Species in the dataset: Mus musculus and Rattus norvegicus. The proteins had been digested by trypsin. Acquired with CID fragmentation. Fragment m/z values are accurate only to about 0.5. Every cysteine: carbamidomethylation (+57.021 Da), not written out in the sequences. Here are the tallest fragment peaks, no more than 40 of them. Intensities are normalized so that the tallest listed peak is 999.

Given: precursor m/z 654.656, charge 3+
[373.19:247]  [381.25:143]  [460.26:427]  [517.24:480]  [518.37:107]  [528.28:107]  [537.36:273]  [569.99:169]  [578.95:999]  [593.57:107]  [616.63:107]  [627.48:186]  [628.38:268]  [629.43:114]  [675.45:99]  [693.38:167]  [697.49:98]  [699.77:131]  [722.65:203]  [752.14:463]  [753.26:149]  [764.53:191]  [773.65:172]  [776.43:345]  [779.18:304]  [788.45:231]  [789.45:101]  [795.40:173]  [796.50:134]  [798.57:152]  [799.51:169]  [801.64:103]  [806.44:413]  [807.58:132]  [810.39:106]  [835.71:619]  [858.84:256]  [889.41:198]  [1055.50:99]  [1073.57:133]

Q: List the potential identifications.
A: EEASFELPGLLMQGSPEK
Posterior probability: 99%

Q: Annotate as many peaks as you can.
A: y(3) at 373.19, y(4) at 460.26, y(5) at 517.24, y(5) 13C at 518.37, b(10)-18^2 at 528.28, b(10)^2 at 537.36, y(11)-18^2 at 569.99, y(11)^2 at 578.95, b(6) at 693.38, y(13)^2 at 699.77, b(14)^2 at 752.14, y(14)-18^2 at 764.53, y(14)^2 at 773.65, y(7) at 776.43, b(7)-18 at 788.45, b(7)-18 13C at 789.45, b(15)^2 at 795.40, b(7) at 806.44, b(7) 13C at 807.58, y(8) at 889.41, b(10)-18 at 1055.50, b(10) at 1073.57

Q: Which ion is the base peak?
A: m/z 578.95 is assigned as y(11)^2, that is, the last 11 residues (PGLLMQGSPEK), charge 2+.